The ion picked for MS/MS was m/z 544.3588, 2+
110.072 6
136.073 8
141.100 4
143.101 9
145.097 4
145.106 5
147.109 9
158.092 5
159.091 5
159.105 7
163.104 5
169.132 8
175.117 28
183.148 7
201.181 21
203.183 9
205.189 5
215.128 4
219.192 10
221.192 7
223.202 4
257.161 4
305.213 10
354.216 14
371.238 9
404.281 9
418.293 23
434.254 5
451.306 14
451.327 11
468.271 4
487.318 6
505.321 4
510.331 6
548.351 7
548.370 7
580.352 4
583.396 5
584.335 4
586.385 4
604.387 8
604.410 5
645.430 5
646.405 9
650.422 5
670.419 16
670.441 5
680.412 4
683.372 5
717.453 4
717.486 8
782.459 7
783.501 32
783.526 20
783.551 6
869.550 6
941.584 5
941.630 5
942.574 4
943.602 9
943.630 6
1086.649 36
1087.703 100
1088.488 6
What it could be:
  [iTRAQ8plex]-LSVIPVR (prob. 98%)
Mods: an iTRAQ 8-plex tag on the N-terminus | Explained intensity: 37% | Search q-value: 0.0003 | Neutral mass: 1086.703 Da | Order taken from the database: P5-V6
Peak annotations: 175.117 -> y1 +R, 371.238 -> y3 +PV, 583.396 -> y5 +VI, 670.419 -> y6 +S, 418.293 -> b1 +[iTRAQ8plex]-L, 505.321 -> b2 +S, 604.387 -> b3 +V, 717.486 -> b4 +I, 158.092 -> y1-NH3, 257.161 -> y2-NH3, 354.216 -> y3-NH3, 487.318 -> b2-H2O, 586.385 -> b3-H2O, 1087.703 -> parent

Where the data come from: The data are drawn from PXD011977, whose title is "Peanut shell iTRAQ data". The biological source of the sample is Arachis hypogaea. Recorded for this sample: run type: fraction series; material: shell; extract: high-pH reversed-phase peptide fraction; itraq channels: mixed treatment conditions. Peptides were produced with trypsin as the protease. Spectrometer: TripleTOF 5600.